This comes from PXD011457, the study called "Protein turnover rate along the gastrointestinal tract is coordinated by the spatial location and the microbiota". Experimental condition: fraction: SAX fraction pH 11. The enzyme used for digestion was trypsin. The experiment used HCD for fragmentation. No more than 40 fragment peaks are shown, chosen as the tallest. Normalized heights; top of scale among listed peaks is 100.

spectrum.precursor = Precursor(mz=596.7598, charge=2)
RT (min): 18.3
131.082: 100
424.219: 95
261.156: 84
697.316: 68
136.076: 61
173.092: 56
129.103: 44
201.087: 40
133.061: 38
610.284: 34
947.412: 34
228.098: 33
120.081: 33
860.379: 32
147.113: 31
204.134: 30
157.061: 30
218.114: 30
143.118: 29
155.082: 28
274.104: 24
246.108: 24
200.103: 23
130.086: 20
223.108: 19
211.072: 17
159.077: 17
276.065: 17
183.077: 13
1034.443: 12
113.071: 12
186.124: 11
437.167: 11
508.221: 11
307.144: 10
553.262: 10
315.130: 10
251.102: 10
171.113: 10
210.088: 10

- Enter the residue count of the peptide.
  Residues: 11.

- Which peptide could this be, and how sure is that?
  1. (cam)-TSSYSGEYGGK (0.85)
2. none of these (0.15)

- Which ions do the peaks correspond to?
  129.10 y1-H2O; 130.09 y1-NH3; 131.08 a1; 136.08 imm Y; 147.11 y1; 159.08 b1; 186.12 y2-H2O; 204.13 y2; 218.11 a2; 223.11 SY-CO internal; 228.10 b2-H2O; 246.11 b2; 251.10 SY internal; 261.16 y3; 274.10 SGE internal; 315.13 b3-H2O; 424.22 y4; 437.17 YSGE internal; 553.26 y5; 610.28 y6; 697.32 y7; 860.38 y8; 947.41 y9; 1034.44 y10

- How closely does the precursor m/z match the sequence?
  m/z (calc) = 596.7595; error = +0.5 ppm.

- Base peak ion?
  At m/z 131.082 the ion is a1, which denotes the first residue (T), charge 1+, minus CO.